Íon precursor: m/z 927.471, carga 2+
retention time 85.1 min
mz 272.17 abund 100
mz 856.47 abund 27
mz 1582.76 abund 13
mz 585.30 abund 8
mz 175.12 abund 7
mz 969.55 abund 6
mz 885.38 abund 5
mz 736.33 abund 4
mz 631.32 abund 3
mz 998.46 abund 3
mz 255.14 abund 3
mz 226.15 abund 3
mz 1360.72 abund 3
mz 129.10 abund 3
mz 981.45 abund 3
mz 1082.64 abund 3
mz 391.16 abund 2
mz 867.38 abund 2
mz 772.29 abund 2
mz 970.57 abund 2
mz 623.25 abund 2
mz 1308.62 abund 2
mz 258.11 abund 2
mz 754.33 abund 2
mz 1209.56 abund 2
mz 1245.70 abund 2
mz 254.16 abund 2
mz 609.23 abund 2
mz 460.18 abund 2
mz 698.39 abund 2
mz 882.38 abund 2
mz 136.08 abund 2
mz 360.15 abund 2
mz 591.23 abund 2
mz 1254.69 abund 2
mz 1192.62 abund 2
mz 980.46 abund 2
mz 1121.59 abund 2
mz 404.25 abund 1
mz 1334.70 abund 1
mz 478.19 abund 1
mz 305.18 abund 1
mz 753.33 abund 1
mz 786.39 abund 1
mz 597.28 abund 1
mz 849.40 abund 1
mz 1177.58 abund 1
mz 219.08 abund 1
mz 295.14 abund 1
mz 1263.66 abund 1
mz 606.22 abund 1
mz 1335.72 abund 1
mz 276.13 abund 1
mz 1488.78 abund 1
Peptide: MSFGADYLIPKPFDPR
Confidence: probable, 90%
Chemical formula: C87H128N20O23S
Monoisotopic mass: 1852.9182 Da
Bonds covered: 10 of 15
Order not fixed by the main ion series: M1-S2, G4-A5, P10-K11, P12-D14
Matched peaks: 175.12 -> y(1), 272.17 -> y(2), 631.32 -> y(5), 856.47 -> y(7), 969.55 -> y(8), 1082.64 -> y(9), 1245.70 -> y(10), 1360.72 -> y(11), 1488.78 -> y(13), 219.08 -> b(2), 609.23 -> b(6), 772.29 -> b(7), 885.38 -> b(8), 998.46 -> b(9), 1582.76 -> b(14), 254.16 -> y(2)-H2O, 255.14 -> y(2)-NH3, 591.23 -> b(6)-H2O, 980.46 -> b(9)-H2O, 226.15 -> int(PK), 276.13 -> int(FGA), 360.15 -> int(PFD), 391.16 -> int(FGAD), 585.30 -> int(PKPFD), 136.08 -> Y immonium

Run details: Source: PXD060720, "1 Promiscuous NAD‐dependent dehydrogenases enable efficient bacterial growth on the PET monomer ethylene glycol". Biological source: Paracoccus denitrificans SD1. Conditions of this sample: material: cells. Proteolytic enzyme: trypsin. The spectra come from Orbitrap Exploris 480, and fragmentation was by HCD.